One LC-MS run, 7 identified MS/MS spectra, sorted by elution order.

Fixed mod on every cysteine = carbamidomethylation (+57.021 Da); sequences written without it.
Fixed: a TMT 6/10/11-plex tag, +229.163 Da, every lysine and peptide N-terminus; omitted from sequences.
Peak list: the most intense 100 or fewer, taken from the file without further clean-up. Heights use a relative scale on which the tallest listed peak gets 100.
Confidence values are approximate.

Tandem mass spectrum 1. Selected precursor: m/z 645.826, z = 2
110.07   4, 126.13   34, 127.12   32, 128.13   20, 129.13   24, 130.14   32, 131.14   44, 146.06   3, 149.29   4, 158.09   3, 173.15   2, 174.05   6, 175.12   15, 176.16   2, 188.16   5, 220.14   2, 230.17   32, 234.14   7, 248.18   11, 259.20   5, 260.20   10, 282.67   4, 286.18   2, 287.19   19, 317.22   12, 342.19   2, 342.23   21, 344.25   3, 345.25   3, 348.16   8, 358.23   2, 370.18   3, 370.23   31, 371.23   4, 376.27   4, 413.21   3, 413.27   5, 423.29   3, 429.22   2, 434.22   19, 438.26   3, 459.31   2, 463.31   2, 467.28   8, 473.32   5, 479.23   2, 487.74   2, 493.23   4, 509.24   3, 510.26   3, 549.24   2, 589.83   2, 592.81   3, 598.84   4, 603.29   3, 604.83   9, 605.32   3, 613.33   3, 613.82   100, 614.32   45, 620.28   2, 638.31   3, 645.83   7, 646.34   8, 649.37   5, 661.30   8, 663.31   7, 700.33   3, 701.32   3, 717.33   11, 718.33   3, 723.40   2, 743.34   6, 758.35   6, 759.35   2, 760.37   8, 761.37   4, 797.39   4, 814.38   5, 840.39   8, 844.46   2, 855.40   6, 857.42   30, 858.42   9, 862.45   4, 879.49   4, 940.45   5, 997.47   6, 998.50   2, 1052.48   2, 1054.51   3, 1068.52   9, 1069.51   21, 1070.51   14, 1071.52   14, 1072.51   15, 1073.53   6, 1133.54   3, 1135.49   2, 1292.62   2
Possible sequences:
1. GM(+15.99)PPPSNW(+3.99)R | probable, 90%
Fragment annotation:
126.13 → reporter ion
127.12 → reporter ion
128.13 → reporter ion
129.13 → reporter ion
130.14 → reporter ion
131.14 → reporter ion
158.09 → y1-NH3
175.12 → y1
230.17 → cleaved tag
259.20 → a1
287.19 → b1
348.16 → y2-NH3
370.23 → b2-CH4SO
371.23 → b2-CH4SO M+1
434.22 → b2
467.28 → b3-CH4SO
479.23 → y3
493.23 → int. PPPSN
549.24 → y4-NH3
613.82 → p-CH4SO++
614.32 → p-CH4SO++ M+1
663.31 → y5
743.34 → y6-NH3
760.37 → y6
761.37 → y6 M+1
840.39 → y7-NH3
857.42 → y7
858.42 → y7 M+1
862.45 → b7-CH4SO
940.45 → y8-CH4SO

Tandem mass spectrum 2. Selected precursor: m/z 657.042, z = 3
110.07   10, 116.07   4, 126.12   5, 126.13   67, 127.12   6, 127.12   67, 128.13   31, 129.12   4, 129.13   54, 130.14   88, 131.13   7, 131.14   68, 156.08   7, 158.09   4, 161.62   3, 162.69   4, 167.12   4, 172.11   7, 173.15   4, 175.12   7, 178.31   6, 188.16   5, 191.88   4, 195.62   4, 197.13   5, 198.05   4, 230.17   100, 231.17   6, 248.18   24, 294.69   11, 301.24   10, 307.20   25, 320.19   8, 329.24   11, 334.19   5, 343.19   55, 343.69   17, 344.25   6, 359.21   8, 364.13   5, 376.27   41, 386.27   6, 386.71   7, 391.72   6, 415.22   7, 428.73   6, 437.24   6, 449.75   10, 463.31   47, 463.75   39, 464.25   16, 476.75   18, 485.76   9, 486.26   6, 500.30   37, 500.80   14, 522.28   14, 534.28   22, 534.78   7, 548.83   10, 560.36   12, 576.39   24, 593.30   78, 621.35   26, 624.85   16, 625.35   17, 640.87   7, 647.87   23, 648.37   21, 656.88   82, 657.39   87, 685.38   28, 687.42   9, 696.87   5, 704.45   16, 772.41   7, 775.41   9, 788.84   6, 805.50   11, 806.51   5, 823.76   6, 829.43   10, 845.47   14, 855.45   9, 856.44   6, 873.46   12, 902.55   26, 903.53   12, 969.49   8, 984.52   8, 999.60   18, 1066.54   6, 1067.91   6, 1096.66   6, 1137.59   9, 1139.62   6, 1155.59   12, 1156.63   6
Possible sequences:
1. RPSN(+0.98)STPPPTQLSK | secure, 98%
Fragment annotation:
126.12 → reporter ion
126.13 → reporter ion
127.12 → reporter ion
128.13 → reporter ion
129.13 → reporter ion
130.14 → reporter ion
131.14 → reporter ion
230.17 → cleaved tag
231.17 → cleaved tag M+1
334.19 → b4-H2O++
343.19 → b4++
343.69 → b4++ M+1
376.27 → y1
386.27 → b1
386.71 → b5++
437.24 → b6++
463.31 → y2
476.75 → b7-H2O++
485.76 → b7++
486.26 → b7++ M+1
500.30 → y7++
500.80 → y7++ M+1
534.28 → b8++
534.78 → b8++ M+1
548.83 → y8++
576.39 → y3
657.39 → a4
685.38 → b4
687.42 → y4-NH3
704.45 → y4
772.41 → b5
805.50 → y5
806.51 → y5 M+1
845.47 → a6
855.45 → b6-H2O
856.44 → b6-NH3
873.46 → b6
902.55 → y6
999.60 → y7
1096.66 → y8

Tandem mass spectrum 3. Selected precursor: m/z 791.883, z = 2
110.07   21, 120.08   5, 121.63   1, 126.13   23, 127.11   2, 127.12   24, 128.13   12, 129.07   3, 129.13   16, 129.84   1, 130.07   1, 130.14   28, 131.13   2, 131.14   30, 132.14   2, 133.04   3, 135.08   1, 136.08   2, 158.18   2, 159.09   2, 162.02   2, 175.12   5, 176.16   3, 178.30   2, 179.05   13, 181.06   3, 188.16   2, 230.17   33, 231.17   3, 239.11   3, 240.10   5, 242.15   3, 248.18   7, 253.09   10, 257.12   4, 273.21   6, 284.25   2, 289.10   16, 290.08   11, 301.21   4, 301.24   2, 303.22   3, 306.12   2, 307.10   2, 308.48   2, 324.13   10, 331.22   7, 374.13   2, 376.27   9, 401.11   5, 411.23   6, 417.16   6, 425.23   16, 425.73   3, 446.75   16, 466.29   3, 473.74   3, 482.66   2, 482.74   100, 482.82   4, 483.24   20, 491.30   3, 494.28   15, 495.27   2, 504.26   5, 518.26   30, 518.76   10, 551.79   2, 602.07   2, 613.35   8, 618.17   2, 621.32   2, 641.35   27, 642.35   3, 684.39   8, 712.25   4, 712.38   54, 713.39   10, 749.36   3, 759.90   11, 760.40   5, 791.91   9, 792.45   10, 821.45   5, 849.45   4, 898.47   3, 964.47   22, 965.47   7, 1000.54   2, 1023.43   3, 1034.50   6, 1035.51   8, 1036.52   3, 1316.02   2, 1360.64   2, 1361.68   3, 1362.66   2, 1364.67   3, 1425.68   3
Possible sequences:
1. TYFAHDALQQC | secure, 99%
Fragment annotation:
110.07 → immonium H
120.08 → immonium F
126.13 → reporter ion
127.12 → reporter ion
128.13 → reporter ion
129.13 → reporter ion
130.14 → reporter ion
131.14 → reporter ion
132.14 → reporter ion M+1
133.04 → immonium C(cam)
136.08 → immonium Y
179.05 → y1
230.17 → cleaved tag
231.17 → cleaved tag M+1
242.15 → int. LQ
253.09 → int. HD
257.12 → int. QQ
289.10 → y2-H2O
290.08 → y2-NH3
303.22 → a1
307.10 → y2
324.13 → int. AHD
331.22 → b1
417.16 → y3-H2O
425.23 → b5++
425.73 → b5++ M+1
466.29 → a2
473.74 → b6-H2O++
482.74 → b6++
483.24 → b6++ M+1
494.28 → b2
518.26 → b7++
518.76 → b7++ M+1
613.35 → a3
641.35 → b3
642.35 → b3 M+1
684.39 → a4
712.38 → b4
713.39 → b4 M+1
821.45 → a5
849.45 → b5
964.47 → b6
965.47 → b6 M+1
1035.51 → b7
1036.52 → b7 M+1

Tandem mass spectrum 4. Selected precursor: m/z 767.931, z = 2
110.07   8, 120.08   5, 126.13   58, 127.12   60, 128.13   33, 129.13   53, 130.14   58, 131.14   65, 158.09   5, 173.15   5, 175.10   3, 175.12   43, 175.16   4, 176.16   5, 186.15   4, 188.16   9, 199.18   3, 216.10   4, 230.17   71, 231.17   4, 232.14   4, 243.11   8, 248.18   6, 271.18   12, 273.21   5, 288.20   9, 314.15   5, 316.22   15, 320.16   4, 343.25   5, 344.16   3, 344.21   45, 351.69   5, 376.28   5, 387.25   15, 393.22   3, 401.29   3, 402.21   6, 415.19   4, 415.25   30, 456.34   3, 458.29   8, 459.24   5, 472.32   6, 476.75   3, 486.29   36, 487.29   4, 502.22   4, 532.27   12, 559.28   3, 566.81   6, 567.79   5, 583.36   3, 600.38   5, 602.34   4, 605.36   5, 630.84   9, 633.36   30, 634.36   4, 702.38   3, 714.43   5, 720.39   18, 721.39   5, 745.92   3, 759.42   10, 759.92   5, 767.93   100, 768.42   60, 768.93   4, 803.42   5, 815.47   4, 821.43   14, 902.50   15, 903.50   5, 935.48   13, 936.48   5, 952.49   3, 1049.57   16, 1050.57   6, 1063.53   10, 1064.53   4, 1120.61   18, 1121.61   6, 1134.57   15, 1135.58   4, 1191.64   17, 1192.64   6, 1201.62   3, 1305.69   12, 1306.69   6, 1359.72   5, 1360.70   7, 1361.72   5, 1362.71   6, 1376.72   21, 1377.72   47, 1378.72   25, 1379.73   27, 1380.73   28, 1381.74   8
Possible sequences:
1. NAAFSTNQAIIR | secure, 99%
Fragment annotation:
120.08 → immonium F
126.13 → reporter ion
127.12 → reporter ion
128.13 → reporter ion
129.13 → reporter ion
130.14 → reporter ion
131.14 → reporter ion
158.09 → y1-NH3
175.12 → y1
216.10 → int. TN
230.17 → cleaved tag
231.17 → cleaved tag M+1
243.11 → int. NQ
271.18 → y2-NH3
288.20 → y2
314.15 → int. NQA
316.22 → a1
344.21 → b1
387.25 → a2
401.29 → y3
415.19 → int. TNQA
415.25 → b2
458.29 → a3
472.32 → y4
486.29 → b3
487.29 → b3 M+1
583.36 → y5-NH3
600.38 → y5
605.36 → a4
633.36 → b4
634.36 → b4 M+1
702.38 → b5-H2O
714.43 → y6
720.39 → b5
721.39 → b5 M+1
759.42 → p-NH3++
759.92 → p-NH3++ M+1
767.93 → p++
803.42 → b6-H2O
815.47 → y7
821.43 → b6
902.50 → y8
903.50 → y8 M+1
935.48 → b7
936.48 → b7 M+1
1049.57 → y9
1050.57 → y9 M+1
1063.53 → b8
1064.53 → b8 M+1
1120.61 → y10
1121.61 → y10 M+1
1134.57 → b9
1135.58 → b9 M+1
1191.64 → y11
1192.64 → y11 M+1

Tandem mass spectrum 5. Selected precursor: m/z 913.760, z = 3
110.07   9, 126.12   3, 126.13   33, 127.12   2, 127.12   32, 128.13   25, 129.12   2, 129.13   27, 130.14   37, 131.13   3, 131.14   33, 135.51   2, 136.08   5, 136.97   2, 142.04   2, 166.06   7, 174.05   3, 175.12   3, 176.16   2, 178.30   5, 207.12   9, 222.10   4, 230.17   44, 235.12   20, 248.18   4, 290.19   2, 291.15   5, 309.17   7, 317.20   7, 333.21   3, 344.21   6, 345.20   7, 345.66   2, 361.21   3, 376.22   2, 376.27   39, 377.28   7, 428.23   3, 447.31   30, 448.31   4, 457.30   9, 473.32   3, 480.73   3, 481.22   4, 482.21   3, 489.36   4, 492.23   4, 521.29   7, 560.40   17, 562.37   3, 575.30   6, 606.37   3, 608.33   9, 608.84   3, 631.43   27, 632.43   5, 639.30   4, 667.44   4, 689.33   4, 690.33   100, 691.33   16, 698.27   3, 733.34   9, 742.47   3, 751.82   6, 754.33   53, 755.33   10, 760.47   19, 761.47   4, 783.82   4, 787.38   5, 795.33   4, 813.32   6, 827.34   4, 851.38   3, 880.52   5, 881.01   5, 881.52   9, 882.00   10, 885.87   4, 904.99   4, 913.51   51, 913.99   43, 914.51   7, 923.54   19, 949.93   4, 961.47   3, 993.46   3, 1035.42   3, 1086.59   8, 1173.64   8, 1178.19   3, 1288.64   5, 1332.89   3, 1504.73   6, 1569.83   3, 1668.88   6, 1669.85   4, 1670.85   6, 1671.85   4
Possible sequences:
1. DM(+15.99)FDPHGW(+3.99)SEDSYYEALAK | probable, 85%
2. something unlisted | outside chance, 15%
Fragment annotation:
110.07 → immonium H
126.12 → reporter ion
126.13 → reporter ion
127.12 → reporter ion
128.13 → reporter ion
129.13 → reporter ion
130.14 → reporter ion
131.14 → reporter ion
136.08 → immonium Y
207.12 → int. PH-CO
230.17 → cleaved tag
235.12 → int. PH
317.20 → a1
345.20 → b1
376.27 → y1
377.28 → y1 M+1
428.23 → b2-CH4SO
447.31 → y2
448.31 → y2 M+1
492.23 → b2
560.40 → y3
575.30 → b3-CH4SO
631.43 → y4
632.43 → y4 M+1
639.30 → b3
690.33 → b4-CH4SO
691.33 → b4-CH4SO M+1
742.47 → y5-H2O
754.33 → b4
755.33 → b4 M+1
760.47 → y5
761.47 → y5 M+1
783.82 → b11++
787.38 → b5-CH4SO
827.34 → b12++
851.38 → b5
923.54 → y6
1173.64 → y8
1504.73 → y11

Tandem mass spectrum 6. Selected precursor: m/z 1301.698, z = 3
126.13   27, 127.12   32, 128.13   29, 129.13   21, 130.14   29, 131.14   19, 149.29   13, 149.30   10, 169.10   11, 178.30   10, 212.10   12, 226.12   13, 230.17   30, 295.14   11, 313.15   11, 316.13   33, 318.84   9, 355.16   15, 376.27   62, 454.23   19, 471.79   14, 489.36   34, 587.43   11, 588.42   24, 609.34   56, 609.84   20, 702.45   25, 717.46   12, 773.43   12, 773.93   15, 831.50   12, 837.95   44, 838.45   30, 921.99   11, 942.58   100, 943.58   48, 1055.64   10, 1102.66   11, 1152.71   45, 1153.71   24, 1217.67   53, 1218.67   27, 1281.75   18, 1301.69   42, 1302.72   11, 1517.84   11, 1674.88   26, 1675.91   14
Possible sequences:
1. KDEGLTN(+0.98)GGTLEPAM(+15.99)PNTYGVEPLPQEVLK picked at isotope +1 | probable, 90%
Fragment annotation:
126.13 → reporter ion
127.12 → reporter ion
128.13 → reporter ion
129.13 → reporter ion
130.14 → reporter ion
131.14 → reporter ion
169.10 → int. PA
212.10 → int. PN
226.12 → int. PQ
230.17 → cleaved tag
295.14 → int. PNT-H2O
313.15 → int. PNT
316.13 → int. PAM(+15.99)
355.16 → int. PQE
376.27 → y1
454.23 → int. PQEV
471.79 → y6++
489.36 → y2
587.43 → b1
588.42 → y3
609.34 → b7++
609.84 → b7++ M+1
702.45 → b2
717.46 → y4
773.43 → b11++
773.93 → b11++ M+1
831.50 → b3
837.95 → b12++
838.45 → b12++ M+1
921.99 → b14++
942.58 → y6
943.58 → y6 M+1
1102.66 → b6
1152.71 → y8
1153.71 → y8 M+1
1217.67 → b7
1218.67 → b7 M+1
1281.75 → y9
1674.88 → b12

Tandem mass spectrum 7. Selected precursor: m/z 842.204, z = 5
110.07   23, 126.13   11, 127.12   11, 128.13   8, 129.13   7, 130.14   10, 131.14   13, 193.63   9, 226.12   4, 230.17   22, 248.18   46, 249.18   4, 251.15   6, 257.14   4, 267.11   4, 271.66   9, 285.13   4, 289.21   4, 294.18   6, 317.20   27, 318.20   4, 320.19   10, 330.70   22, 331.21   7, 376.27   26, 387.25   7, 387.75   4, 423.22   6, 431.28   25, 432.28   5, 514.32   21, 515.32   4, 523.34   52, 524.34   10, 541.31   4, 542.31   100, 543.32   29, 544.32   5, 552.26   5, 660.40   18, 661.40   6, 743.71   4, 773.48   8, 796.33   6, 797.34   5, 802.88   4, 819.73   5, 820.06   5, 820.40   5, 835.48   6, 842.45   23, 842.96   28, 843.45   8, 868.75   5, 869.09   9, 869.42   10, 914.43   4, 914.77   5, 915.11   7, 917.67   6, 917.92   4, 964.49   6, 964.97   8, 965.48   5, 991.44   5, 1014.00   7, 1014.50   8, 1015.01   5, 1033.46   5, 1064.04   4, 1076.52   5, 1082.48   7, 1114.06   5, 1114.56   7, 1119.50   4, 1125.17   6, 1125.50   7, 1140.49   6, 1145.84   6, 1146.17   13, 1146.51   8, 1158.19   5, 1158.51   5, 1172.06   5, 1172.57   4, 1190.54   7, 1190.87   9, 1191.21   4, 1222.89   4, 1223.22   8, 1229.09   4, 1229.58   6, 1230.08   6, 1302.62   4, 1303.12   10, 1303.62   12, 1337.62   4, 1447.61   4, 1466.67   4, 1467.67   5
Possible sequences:
1. SPQPPVEEEDEHFDDTVVCLDTYNCDLHFKI | probable, 90%
Fragment annotation:
110.07 → immonium H
126.13 → reporter ion
127.12 → reporter ion
128.13 → reporter ion
129.13 → reporter ion
130.14 → reporter ion
131.14 → reporter ion
230.17 → cleaved tag
289.21 → a1
294.18 → int. PPV
317.20 → b1
318.20 → b1 M+1
387.25 → y4++
387.75 → y4++ M+1
423.22 → int. PPVE
514.32 → a3
515.32 → a3 M+1
542.31 → b3
543.32 → b3 M+1
544.32 → b3 M+2
552.26 → int. PPVEE
773.48 → y4
819.73 → y18+++
820.06 → y18+++ M+1
820.40 → y18+++ M+2
835.48 → b6
868.75 → y19+++
869.09 → y19+++ M+1
869.42 → y19+++ M+2
914.43 → y20+++
914.77 → y20+++ M+1
915.11 → y20+++ M+2
1014.00 → y14++
1014.50 → y14++ M+1
1015.01 → y14++ M+2
1082.48 → b17-NH3++
1114.06 → y16++
1114.56 → y16++ M+1
1229.09 → y18++
1302.62 → y19++
1303.12 → y19++ M+1
1303.62 → y19++ M+2
1466.67 → b11
1467.67 → b11 M+1

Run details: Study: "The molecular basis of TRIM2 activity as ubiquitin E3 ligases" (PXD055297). The study covers Homo sapiens and Mus musculus. The digestion used trypsin. Fragmentation | HCD.